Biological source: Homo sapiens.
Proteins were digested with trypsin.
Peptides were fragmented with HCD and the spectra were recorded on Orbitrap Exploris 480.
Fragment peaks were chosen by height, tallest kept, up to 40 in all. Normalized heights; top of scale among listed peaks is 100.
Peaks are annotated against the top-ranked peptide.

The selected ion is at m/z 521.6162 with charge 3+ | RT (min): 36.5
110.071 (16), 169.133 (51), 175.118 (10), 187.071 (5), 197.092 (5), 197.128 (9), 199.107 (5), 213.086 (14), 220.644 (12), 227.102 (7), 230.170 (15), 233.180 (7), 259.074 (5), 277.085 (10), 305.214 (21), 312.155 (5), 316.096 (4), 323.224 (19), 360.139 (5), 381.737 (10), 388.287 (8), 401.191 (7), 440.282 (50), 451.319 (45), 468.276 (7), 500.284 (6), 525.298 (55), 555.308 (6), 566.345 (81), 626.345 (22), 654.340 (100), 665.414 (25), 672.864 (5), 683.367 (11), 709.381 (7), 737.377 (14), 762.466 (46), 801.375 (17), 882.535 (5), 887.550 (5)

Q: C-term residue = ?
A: K = lysine.

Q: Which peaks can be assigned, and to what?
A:
654.340 → b(3)
566.345 → y(2)
525.298 → b(2)
169.133 → int(PV-CO)
440.282 → a(1)
762.466 → y(4)
451.319 → y(1)
665.414 → y(3)
626.345 → a(3)
305.214 → intact tag
801.375 → b(4)
737.377 → b(4)-CH4SO
381.737 → y(4)^2
277.085 → int(EM(ox))
197.128 → int(PV)
468.276 → b(1)
500.284 → prec-CH4SO^3
312.155 → int(PVD)
187.071 → int(GE)
259.074 → int(EM(ox)-H2O)

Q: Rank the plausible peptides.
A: (tmtpro)-YGEM(ox)PVDK(tmtpro) - 0.99